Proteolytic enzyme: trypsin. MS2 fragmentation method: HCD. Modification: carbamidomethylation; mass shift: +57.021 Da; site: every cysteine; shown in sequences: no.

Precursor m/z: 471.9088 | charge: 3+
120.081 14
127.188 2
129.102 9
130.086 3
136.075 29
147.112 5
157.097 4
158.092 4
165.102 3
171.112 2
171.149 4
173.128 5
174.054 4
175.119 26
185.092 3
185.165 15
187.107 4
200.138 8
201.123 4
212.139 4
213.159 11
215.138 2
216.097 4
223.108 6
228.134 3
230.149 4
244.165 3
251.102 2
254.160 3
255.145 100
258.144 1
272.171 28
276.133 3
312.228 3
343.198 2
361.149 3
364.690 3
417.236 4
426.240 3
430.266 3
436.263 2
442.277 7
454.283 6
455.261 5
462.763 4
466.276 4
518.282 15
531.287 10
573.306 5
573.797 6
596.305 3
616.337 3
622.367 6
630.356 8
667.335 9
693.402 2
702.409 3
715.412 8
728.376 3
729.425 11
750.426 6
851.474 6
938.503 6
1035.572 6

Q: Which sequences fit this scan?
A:
  YSQPSTGAGVYRK: secure

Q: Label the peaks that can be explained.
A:
mz,ion
147.112,y(1)
466.276,y(3)
622.367,y(5)
693.402,y(6)
750.426,y(7)
851.474,y(8)
426.240,y(8)++
938.503,y(9)
518.282,y(10)++
251.102,b(2)
129.102,y(1)-H2O
130.086,y(1)-NH3
417.236,y(8)-H2O++
573.306,y(11)-H2O++
573.797,y(11)-NH3++
361.149,b(3)-H2O
223.108,a(2)
228.134,internal-AGV
136.075,Imm-Y